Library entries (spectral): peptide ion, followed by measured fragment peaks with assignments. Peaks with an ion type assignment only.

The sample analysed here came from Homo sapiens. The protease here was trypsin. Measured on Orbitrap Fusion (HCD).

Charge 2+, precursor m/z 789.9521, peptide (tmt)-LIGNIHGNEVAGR
110.071 11 immonium H
175.119 26 y1
230.170 88 tag ion
303.176 11 y3
315.259 46 a1
343.254 88 b1
402.245 26 y4
428.343 9 a2
456.339 44 b2
513.362 14 b3
524.811 11 b8 2+
589.330 48 b9 2+
599.407 9 a4
627.403 46 b4
628.306 7 y6-NH3
638.864 26 b10 2+
674.386 16 b11 2+
702.353 40 y7
702.896 9 b12 2+
712.491 15 a5
740.487 46 b5
780.945 26 parent-H2O 2+
781.439 94 parent-NH3 2+
822.388 8 y8-NH3
839.412 62 y8
877.548 26 b6
952.497 24 y9
1066.539 18 y10
1106.542 11 y11-NH3
1123.560 100 y11
1177.657 18 b9
1219.625 8 y12-NH3
1236.646 98 y12
1276.725 12 b10
1347.755 6 b11
Probability correct: 99%

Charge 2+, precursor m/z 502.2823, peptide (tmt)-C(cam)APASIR
112.087 11 immonium R-NH3
158.092 36 y1-NH3
175.119 100 y1
230.170 84 tag ion
362.205 11 a1
390.201 28 b1
461.239 29 b2
543.325 14 y5
614.361 14 y6
629.329 20 b4
698.351 13 b5-H2O
716.360 48 b5
Probability correct: 95%

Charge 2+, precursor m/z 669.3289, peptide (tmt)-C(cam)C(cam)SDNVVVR
158.092 8 y1-NH3
175.119 91 y1
199.143 6 VV internal
230.170 62 tag ion
257.161 24 y2-NH3
274.188 10 y2
356.229 8 y3-NH3
362.206 11 a1
373.256 7 y3
390.200 20 b1
550.233 13 b2
569.341 7 y5-NH3
586.367 99 y5
637.265 9 b3
660.323 10 parent-H2O 2+
660.817 16 parent-NH3 2+
752.291 100 b4
788.425 13 y7
866.334 94 b5
937.407 17 a6
948.459 35 y8
965.402 87 b6
1064.471 70 b7
Probability correct: 99%

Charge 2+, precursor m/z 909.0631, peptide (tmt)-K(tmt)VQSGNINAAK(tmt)
230.170 67 tag ion
376.275 56 y1
447.313 33 y2
518.350 24 y3
536.829 5 b6 2+
559.432 9 a1
587.428 65 b1
632.393 27 y4
650.391 8 b8 2+
650.895 9 b8 2+ isotope
658.499 7 a2
685.910 10 b9 2+
686.497 30 b2
721.428 9 b10 2+
745.480 7 y5
786.562 4 a3
814.556 23 b3
859.526 6 y6
900.058 33 parent-H2O 2+
900.554 100 parent-NH3 2+
916.542 16 y7
958.608 6 b5
1003.573 28 y8
1072.654 22 b6
1114.604 7 y9-NH3
1131.632 29 y9
1157.742 7 a7
1185.733 20 b7
1213.681 5 y10-NH3
1230.701 41 y10
1299.777 26 b8
1370.819 25 b9
1413.859 6 a10
1441.852 31 b10
Probability correct: 99%

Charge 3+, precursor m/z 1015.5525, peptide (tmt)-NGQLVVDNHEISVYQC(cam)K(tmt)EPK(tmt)
110.071 28 immonium H
230.170 65 tag ion
344.212 21 b1
376.276 13 y1
401.235 11 b2
473.328 100 y2
529.293 48 b3
602.370 16 y3
603.826 30 b9 2+
642.378 42 b4
659.833 10 b10-NH3 2+
668.347 82 b10 2+
705.894 21 y7 2+
706.398 21 y7 2+ isotope
724.887 26 b11 2+
741.447 56 b5
759.398 35 b12-H2O 2+
768.406 24 b12 2+
798.945 13 y9 2+
808.934 20 b13-H2O 2+
840.515 27 b6
855.491 25 y10 2+
955.543 72 b7
959.632 15 y4
988.538 18 y12 2+
1009.546 18 parent-H2O 3+
1009.881 72 parent-NH3 3+
1045.559 33 y13 2+
1069.582 49 b8
1103.070 13 y14 2+
1103.573 25 y14 2+ isotope
1119.659 23 y5
1152.610 15 y15 2+
1153.105 23 y15 2+ isotope
1202.138 13 y16 2+
1206.647 11 b9
1247.718 31 y6
1286.670 31 b18 2+
1335.683 21 b10
1410.780 57 y7
1509.850 11 y8
1596.884 34 y9
Probability correct: 99%

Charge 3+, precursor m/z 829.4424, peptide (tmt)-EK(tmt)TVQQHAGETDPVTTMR
110.071 8 immonium H
175.119 8 y1
209.103 3 HA internal
230.170 7 tag ion
409.263 3 b3 2+
458.796 6 b4 2+
522.826 16 b5 2+
586.855 35 b6 2+
646.875 3 b7-NH3 2+
655.385 32 b7 2+
657.808 6 y12 2+
687.352 3 y6-NH3
690.904 26 b8 2+
704.376 100 y6
713.331 3 y13-NH3 2+
716.471 2 b2
719.415 6 b9 2+
783.937 11 b10 2+
817.520 4 b3
819.399 4 y7
823.438 8 parent-H2O 3+
823.768 22 parent-NH3 3+
825.455 3 b11-H2O 2+
882.970 6 b12-H2O 2+
883.463 8 b12-NH3 2+
891.973 58 b12 2+
916.587 7 b4
920.451 11 y8
1044.645 11 b5
1049.495 5 y9
1106.514 38 y10
1144.712 3 a6
1172.703 16 b6
1177.551 35 y11
1314.608 11 y12
1442.675 3 y13
1570.721 2 y14
Probability correct: 98%